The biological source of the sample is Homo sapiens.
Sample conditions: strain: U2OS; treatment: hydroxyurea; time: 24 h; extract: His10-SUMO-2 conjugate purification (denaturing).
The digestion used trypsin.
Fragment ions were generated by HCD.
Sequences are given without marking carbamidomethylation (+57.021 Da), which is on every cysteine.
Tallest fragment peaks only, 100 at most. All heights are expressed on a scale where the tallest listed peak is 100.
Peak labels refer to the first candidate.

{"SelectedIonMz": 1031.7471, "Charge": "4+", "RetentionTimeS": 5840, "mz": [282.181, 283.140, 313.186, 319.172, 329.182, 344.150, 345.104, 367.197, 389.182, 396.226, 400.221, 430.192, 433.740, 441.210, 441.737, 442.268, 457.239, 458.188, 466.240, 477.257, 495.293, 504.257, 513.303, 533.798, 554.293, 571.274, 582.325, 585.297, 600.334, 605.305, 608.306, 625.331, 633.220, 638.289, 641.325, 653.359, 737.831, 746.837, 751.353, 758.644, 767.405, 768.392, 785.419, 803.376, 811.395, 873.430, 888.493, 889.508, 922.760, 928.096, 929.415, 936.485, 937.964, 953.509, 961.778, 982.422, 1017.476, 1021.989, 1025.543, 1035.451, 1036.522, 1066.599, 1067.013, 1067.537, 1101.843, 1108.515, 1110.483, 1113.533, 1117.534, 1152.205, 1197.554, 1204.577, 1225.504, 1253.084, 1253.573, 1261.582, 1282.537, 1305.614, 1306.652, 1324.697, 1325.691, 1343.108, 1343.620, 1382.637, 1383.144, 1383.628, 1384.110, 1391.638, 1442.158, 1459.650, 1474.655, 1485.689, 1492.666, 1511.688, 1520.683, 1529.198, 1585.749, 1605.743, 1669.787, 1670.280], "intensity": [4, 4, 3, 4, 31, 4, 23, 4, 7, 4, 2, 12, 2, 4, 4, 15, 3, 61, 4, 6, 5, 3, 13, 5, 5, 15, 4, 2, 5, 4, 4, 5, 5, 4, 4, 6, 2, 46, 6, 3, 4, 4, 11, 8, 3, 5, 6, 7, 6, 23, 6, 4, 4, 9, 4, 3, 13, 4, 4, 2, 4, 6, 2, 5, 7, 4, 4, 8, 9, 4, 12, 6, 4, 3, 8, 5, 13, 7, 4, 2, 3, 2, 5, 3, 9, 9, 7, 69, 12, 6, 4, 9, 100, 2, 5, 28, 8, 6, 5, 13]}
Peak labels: 282.181 (internal-PAI), 283.140 (internal-ANP), 313.186 (internal-QLA), 329.182 (b3), 367.197 (y3), 389.182 (internal-PYQ), 396.226 (internal-NPAI), 400.221 (internal-QLAS), 442.268 (b4), 495.293 (b5-H2O), 504.257 (y4), 513.303 (b5), 582.325 (b6-H2O), 600.334 (b6), 605.305 (y5), 653.359 (b7-H2O), 767.405 (b8-H2O), 768.392 (b8-NH3), 785.419 (b8), 873.430 (y15^2), 888.493 (y8), 928.096 (y23^3), 936.485 (b10-NH3), 953.509 (b10), 961.778 (y24^3), 1017.476 (y17^2), 1025.543 (y9), 1066.599 (b11), 1067.013 (y18^2), 1108.515 (y19-H2O^2), 1113.533 (y29^3), 1117.534 (y19^2), 1197.554 (y20^2), 1253.084 (y21-NH3^2), 1261.582 (y21^2), 1343.108 (y22^2), 1343.620 (y22^2+i), 1382.637 (y23-H2O^2), 1383.144 (y23-NH3^2), 1391.638 (y23^2), 1442.158 (y24^2), 1485.689 (y25^2), 1520.683 (y26-NH3^2), 1529.198 (y26^2), 1585.749 (y27^2), 1669.787 (y29^2), 1670.280 (y29^2+i)
Peptide call: SLQLASANPAISSTPYQCTVCQSEYNNLHGLLTHYGK with an M+1 precursor
Probability correct: 0.90
Could also be: none found
Chemical formula: C178H276N50O59S2
Intensity explained: 46%
Bonds covered: 22 of 36
Source protein: Zinc finger protein 462 (ZNF462, Q96JM2)
Observed mass: 4122.959 Da (M+1 peak)
Residues the ladder does not order: S1-Q3, A7-N8, P9-A10, C21-Q22, S23-L28, G30-L32, Y35-K37